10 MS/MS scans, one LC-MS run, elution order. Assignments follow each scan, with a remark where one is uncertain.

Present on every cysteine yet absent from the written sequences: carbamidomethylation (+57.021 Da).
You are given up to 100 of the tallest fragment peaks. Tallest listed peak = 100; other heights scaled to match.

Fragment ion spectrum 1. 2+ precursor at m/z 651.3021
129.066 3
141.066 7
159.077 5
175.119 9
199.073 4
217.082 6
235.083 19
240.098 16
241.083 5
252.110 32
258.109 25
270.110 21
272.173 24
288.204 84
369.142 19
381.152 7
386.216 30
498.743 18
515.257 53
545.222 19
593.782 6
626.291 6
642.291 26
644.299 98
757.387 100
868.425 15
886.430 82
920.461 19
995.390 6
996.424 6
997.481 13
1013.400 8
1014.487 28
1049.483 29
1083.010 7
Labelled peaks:
175.119 y1
272.173 y2
386.216 y3
515.257 y4
644.299 y5
757.387 y6
886.430 y7
1014.487 y8
159.077 b2
545.222 b5
626.291 y5-H2O
868.425 y7-H2O
498.743 y8-H2O²⁺
141.066 b2-H2O
270.110 b3-H2O
1013.400 b9-NH3
199.073 int SE-H2O
217.082 int SE
240.098 int EQ-H2O
258.109 int EQ
Best candidate: ASEQEIEENPR
Match probability: 0.99
Could also be: none
Formula: C52H84N16O23
Matched intensity: 67%
Backbone bonds with an ion: 9 of 10

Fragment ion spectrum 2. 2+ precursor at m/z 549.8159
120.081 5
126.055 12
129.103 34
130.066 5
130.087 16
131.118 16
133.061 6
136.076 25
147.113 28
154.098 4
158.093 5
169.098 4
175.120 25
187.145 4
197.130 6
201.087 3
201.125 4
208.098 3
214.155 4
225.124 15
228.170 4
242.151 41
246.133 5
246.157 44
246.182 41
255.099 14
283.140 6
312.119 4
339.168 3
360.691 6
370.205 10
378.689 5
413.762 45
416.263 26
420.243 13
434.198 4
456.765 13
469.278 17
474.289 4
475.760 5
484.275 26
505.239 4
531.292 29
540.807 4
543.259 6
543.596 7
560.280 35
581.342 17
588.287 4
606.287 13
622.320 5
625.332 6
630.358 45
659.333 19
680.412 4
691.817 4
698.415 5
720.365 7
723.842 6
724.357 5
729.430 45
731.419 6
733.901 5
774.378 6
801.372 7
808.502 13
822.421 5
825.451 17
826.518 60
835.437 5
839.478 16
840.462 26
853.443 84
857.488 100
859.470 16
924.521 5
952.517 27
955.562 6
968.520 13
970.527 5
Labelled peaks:
175.120 y1
246.157 y2
416.263 y4
531.292 y5
630.358 y6
729.430 y7
857.488 y8
242.151 b2
370.205 b3
469.278 b4
924.521 b9
158.093 y1-NH3
839.478 y8-H2O
840.462 y8-NH3
420.243 y8-H2O²⁺
968.520 y9-NH3
484.275 y9-H2O²⁺
225.124 b2-NH3
214.155 a2
540.807 prec-H2O²⁺
Best candidate: IQQVVDVAAR
Match probability: 0.98
Could also be: none
Formula: C47H83N15O15
Matched intensity: 41%
Backbone bonds with an ion: 7 of 9

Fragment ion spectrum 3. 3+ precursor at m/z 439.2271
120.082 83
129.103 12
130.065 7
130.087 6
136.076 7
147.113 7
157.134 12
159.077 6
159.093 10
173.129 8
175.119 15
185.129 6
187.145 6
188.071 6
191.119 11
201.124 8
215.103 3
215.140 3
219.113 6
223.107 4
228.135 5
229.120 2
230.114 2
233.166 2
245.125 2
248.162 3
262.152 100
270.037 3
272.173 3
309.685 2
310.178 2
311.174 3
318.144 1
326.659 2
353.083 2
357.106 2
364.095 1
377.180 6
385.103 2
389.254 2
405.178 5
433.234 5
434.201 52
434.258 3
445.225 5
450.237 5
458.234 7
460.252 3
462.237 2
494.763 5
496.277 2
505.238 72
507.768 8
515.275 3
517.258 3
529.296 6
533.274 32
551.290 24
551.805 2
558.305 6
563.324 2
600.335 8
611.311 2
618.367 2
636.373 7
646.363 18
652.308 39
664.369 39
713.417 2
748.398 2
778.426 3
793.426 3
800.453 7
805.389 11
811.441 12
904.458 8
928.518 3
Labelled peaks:
175.119 y1
262.152 y2
377.180 y3
434.201 y4
505.238 y5
652.308 y6
326.659 y6²⁺
450.237 b4
551.290 b5
664.369 b6
811.441 b7
245.125 y2-NH3
318.144 y6-NH3²⁺
533.274 b5-H2O
646.363 b6-H2O
793.426 b7-H2O
636.373 a6
187.145 int TI-CO
191.119 int FA-CO
215.140 int TI
219.113 int FA
120.082 F immonium
136.076 Y immonium
Best candidate: KSYATIFAGDSR
Match probability: 0.99
Could also be: none
Formula: C58H90N16O19
Matched intensity: 69%
Backbone bonds with an ion: 8 of 11

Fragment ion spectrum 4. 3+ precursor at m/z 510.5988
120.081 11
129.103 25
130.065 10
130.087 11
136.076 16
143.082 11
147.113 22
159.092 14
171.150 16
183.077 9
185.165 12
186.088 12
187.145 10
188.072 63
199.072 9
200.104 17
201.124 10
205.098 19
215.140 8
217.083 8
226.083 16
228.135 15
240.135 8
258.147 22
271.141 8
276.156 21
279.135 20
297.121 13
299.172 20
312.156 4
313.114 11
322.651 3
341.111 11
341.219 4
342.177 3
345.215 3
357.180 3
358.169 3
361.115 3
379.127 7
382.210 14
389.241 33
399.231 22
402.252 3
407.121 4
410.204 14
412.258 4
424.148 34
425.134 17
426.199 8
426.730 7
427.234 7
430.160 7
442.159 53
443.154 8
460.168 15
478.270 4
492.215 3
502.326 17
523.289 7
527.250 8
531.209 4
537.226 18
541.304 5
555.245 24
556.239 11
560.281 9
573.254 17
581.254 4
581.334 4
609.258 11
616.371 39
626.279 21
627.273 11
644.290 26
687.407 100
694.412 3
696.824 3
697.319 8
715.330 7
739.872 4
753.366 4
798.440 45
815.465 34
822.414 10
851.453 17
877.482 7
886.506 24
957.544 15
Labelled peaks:
147.113 y1
276.156 y2
389.241 y3
502.326 y4
616.371 y5
687.407 y6
815.465 y7
886.506 y8
957.544 y9
460.168 b4
573.254 b5
644.290 b6
715.330 b7
129.103 y1-H2O
130.087 y1-NH3
258.147 y2-H2O
798.440 y7-NH3
399.231 y7-H2O²⁺
226.083 b2-H2O
341.111 b3-H2O
442.159 b4-H2O
555.245 b5-H2O
626.279 b6-H2O
697.319 b7-H2O
143.082 int AA
186.088 int AN
187.145 int TI-CO
199.072 int DT-H2O
200.104 int AQ
215.140 int TI
217.083 int DT
228.135 int NL
271.141 int AAQ
299.172 int ANL
341.219 int NLL
342.177 int AAQA
412.258 int ANLL
427.234 int QANL
Best candidate: ENDTIAAQANLLEK
Match probability: 0.99
Could also be: none
Formula: C64H108N18O25
Matched intensity: 60%
Backbone bonds with an ion: 10 of 13

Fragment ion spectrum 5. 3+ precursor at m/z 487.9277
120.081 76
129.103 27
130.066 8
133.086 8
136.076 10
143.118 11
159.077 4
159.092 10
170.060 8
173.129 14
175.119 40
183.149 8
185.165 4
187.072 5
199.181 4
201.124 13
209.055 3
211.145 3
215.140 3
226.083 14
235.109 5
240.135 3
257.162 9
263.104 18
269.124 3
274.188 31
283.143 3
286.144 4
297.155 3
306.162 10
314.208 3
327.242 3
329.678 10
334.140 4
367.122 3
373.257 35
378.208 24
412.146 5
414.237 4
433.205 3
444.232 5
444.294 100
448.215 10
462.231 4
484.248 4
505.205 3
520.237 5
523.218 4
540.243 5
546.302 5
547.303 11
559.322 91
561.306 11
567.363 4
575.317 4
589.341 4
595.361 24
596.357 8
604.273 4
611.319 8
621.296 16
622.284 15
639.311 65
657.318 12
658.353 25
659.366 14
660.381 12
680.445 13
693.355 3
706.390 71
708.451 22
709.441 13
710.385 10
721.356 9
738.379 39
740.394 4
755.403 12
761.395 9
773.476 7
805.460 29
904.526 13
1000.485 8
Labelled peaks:
175.119 y1
274.188 y2
373.257 y3
444.294 y4
559.322 y5
706.390 y6
805.460 y7
904.526 y8
657.318 b6
257.162 y2-NH3
658.353 y12-NH3²⁺
226.083 b2-H2O
412.146 b4-H2O
540.243 b5-H2O
639.311 b6-H2O
738.379 b7-H2O
1000.485 b9-H2O
159.077 int GE-CO
187.072 int GE
235.109 int FD-CO
263.104 int FD
327.242 int KVV
334.140 int FDA
414.237 int GEKV
120.081 F immonium
Best candidate: ENGEKVVFDAVVR
Match probability: 0.99
Could also be: none
Formula: C64H104N18O21
Matched intensity: 60%
Backbone bonds with an ion: 8 of 12

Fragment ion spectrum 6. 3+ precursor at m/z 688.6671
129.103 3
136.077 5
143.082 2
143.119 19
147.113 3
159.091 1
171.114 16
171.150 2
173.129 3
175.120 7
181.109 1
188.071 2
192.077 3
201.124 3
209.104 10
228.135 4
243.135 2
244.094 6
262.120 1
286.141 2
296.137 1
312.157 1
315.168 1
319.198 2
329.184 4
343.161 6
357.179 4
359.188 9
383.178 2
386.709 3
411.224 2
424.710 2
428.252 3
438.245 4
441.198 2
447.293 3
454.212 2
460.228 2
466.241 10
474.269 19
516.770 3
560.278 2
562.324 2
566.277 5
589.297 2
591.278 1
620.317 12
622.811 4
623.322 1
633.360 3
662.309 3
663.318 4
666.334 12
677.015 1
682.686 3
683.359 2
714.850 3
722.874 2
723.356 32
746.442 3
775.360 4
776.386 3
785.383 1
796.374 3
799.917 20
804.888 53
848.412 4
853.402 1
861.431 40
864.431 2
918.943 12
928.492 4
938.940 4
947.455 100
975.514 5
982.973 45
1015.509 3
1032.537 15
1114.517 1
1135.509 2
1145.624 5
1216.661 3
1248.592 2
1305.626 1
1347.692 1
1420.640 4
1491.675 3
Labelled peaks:
175.120 y1
474.269 y4
589.297 y5
775.360 y7
566.277 y10²⁺
666.334 y12²⁺
723.356 y13²⁺
804.888 y14²⁺
861.431 y15²⁺
918.943 y16²⁺
947.455 y17²⁺
982.973 y18²⁺
171.114 b2
228.135 b3
343.161 b4
1114.517 y10-NH3
714.850 y13-NH3²⁺
796.374 y14-NH3²⁺
938.940 y17-NH3²⁺
143.119 a2
315.168 a4
173.129 int SL-CO
201.124 int SL
244.094 int AGD
286.141 int GDL
357.179 int AGDL
136.077 Y immonium
Best candidate: VAGDLYNSLAERGEDAVER
Match probability: 0.90
Could also be: none
Formula: C86H138N26O33
Matched intensity: 67%
Backbone bonds with an ion: 12 of 18
Apparently also in the isolation window: AHSGLPGPMALGNDLADKATK (3+), giving y1 147.113, b2 209.104, b3 296.137, y3 319.198, y4 447.293, b5 466.241, y5 562.324, b7 620.317, y6 633.360, y7 746.442, b9 848.412, y9 975.514, b11 1032.537, y11 1145.624, y12 1216.661, y13 1347.692

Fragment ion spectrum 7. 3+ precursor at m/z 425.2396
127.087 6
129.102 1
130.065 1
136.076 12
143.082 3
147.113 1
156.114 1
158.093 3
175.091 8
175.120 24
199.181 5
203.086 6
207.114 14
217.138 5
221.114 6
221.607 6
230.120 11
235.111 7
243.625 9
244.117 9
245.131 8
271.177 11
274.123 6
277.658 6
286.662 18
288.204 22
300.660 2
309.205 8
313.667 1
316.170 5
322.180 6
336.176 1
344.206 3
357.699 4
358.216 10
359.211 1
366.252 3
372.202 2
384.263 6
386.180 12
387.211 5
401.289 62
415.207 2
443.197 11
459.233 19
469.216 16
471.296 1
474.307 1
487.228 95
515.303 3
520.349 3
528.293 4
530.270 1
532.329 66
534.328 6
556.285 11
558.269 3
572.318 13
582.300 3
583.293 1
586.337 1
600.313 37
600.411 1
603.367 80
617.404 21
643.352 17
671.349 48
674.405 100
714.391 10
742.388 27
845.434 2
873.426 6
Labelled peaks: no assignments
Best candidate: none found

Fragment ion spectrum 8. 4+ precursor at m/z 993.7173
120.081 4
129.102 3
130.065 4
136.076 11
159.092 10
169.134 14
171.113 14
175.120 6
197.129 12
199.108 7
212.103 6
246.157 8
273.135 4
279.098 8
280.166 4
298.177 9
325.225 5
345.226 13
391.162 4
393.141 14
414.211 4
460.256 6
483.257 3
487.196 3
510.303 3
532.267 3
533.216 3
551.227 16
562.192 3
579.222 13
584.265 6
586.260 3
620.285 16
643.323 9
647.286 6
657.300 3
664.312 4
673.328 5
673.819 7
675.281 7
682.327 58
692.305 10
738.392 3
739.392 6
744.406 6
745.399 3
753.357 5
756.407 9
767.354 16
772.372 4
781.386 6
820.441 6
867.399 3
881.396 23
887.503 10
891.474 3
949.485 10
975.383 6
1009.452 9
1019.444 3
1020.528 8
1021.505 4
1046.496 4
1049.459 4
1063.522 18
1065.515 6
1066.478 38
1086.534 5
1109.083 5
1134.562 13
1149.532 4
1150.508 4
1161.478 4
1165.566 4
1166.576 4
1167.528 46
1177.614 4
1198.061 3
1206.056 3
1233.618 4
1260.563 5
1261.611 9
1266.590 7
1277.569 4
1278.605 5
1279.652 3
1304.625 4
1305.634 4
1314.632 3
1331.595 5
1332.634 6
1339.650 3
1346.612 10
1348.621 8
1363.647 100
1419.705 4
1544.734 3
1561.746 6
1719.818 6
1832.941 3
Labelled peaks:
175.120 y1
246.157 y2
345.226 y3
460.256 y4
620.285 y5
767.354 y6
881.396 y7
1009.452 y8
1066.478 y9
1167.528 y10
584.265 y10²⁺
1266.590 y11
1363.647 y12
682.327 y12²⁺
1561.746 y14
781.386 y14²⁺
279.098 b2
393.141 b3
579.222 b4
692.305 b5
1277.569 b10
1544.734 b13
1206.056 b20²⁺
1049.459 y9-NH3
1346.612 y12-NH3
673.328 y12-H2O²⁺
673.819 y12-NH3²⁺
772.372 y14-H2O²⁺
1339.650 y24-NH3²⁺
562.192 b4-NH3
675.281 b5-NH3
975.383 b8-NH3
1161.478 b9-NH3
551.227 a4
664.312 a5
169.134 int PV-CO
171.113 int IG
197.129 int PV
199.108 int PT
212.103 int NP
280.166 int TPV-H2O
298.177 int TPV
325.225 int PVK
391.162 int FEN
483.257 int PVTGQ
487.196 int GNEW
510.303 int PVKGQ
120.081 F immonium
136.076 Y immonium
159.092 W immonium
Best candidate: YDNWIGNEWVAPVKGQYFENPTPVTGQNFCDVAR
Match probability: 0.99
Could also be: none
Formula: C180H255N47O54S
Matched intensity: 69%
Backbone bonds with an ion: 19 of 33

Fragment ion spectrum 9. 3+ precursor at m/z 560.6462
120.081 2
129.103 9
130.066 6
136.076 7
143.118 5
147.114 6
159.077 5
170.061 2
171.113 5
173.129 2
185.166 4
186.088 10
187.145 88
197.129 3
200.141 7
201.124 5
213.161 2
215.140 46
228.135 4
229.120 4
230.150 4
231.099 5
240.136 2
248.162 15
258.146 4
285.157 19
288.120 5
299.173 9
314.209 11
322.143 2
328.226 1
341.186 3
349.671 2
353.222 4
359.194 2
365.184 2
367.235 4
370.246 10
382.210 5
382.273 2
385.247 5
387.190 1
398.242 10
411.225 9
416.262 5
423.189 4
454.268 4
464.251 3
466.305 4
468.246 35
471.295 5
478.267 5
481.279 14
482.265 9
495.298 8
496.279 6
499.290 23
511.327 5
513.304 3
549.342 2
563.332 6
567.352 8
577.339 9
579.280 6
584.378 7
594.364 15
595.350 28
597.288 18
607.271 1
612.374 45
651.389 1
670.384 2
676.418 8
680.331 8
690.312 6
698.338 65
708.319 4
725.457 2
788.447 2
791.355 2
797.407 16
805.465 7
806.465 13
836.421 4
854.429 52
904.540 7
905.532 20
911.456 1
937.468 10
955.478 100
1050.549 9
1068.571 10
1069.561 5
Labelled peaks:
147.114 y1
248.162 y2
411.225 y3
468.246 y4
597.288 y5
698.338 y6
349.671 y6²⁺
797.407 y7
854.429 y8
955.478 y9
1068.571 y10
215.140 b2
314.209 b3
385.247 b4
499.290 b5
612.374 b6
725.457 b7
129.103 y1-H2O
230.150 y2-H2O
579.280 y5-H2O
680.331 y6-H2O
836.421 y8-H2O
937.468 y9-H2O
1050.549 y10-H2O
197.129 b2-H2O
367.235 b4-H2O
481.279 b5-H2O
482.265 b5-NH3
594.364 b6-H2O
595.350 b6-NH3
187.145 a2
471.295 a5
584.378 a6
143.118 int VA-CO
159.077 int TG
171.113 int VA
173.129 int VT-CO
185.166 int LV-CO
186.088 int AN
200.141 int NI-CO
201.124 int VT
213.161 int LV
228.135 int NI
231.099 int TE
240.136 int TGV-H2O
258.146 int TGV
285.157 int VAN
288.120 int TEG
299.173 int ANI
322.143 int GYT
328.226 int IIT
359.194 int TGVT
387.190 int GVTE
398.242 int LVAN
136.076 Y immonium
Best candidate: TLVANIITGVTEGYTK
Match probability: 0.99
Could also be: none
Formula: C75H126N18O25
Matched intensity: 81%
Backbone bonds with an ion: 14 of 15
Apparently also in the isolation window: TLVELFGLAR (2+), giving y4 416.262, y5 563.332, y6 676.418, y7 805.465

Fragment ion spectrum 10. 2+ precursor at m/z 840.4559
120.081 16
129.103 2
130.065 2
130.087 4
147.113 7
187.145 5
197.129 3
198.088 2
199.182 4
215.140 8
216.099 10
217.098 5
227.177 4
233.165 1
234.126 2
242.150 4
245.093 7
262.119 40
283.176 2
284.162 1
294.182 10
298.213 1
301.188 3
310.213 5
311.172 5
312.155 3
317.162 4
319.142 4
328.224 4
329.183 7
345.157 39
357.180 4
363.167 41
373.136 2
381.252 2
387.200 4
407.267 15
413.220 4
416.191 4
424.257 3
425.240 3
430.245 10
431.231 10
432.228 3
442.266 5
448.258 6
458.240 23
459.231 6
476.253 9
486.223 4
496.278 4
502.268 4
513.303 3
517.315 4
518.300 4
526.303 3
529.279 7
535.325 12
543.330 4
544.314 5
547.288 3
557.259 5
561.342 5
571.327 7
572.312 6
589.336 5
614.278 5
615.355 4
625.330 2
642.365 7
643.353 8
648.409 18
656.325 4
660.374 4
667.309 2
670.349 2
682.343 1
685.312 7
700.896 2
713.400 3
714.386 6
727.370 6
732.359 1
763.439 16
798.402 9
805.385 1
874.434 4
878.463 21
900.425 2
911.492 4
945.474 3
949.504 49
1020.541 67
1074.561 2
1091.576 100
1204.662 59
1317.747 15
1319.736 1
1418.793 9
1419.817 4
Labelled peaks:
147.113 y1
294.182 y2
407.267 y3
535.325 y4
648.409 y5
763.439 y6
878.463 y7
949.504 y8
1020.541 y9
1091.576 y10
1204.662 y11
1317.747 y12
1418.793 y13
262.119 b2
363.167 b3
476.253 b4
589.336 b5
660.374 b6
129.103 y1-H2O
130.087 y1-NH3
517.315 y4-H2O
518.300 y4-NH3
700.896 y13-H2O²⁺
245.093 b2-NH3
345.157 b3-H2O
458.240 b4-H2O
571.327 b5-H2O
572.312 b5-NH3
642.365 b6-H2O
643.353 b6-NH3
713.400 b7-H2O
714.386 b7-NH3
234.126 a2
448.258 a4
561.342 a5
187.145 int TL-CO
197.129 int TL-H2O
198.088 int NT-H2O
199.182 int LL-CO
215.140 int TL
216.099 int NT
227.177 int LL
242.150 int LQ
298.213 int LLA
310.213 int TLL-H2O
311.172 int NTL-H2O
328.224 int TLL
329.183 int NTL
357.180 int DLQ
373.136 int AADD
442.266 int NTLL
120.081 F immonium
Best candidate: FNTLLAAADDLQLFK
Match probability: 0.99
Could also be: none
Formula: C78H122N18O23
Matched intensity: 80%
Backbone bonds with an ion: 13 of 14

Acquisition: Proteins were proteolysed with trypsin. Acquired on Q Exactive with HCD.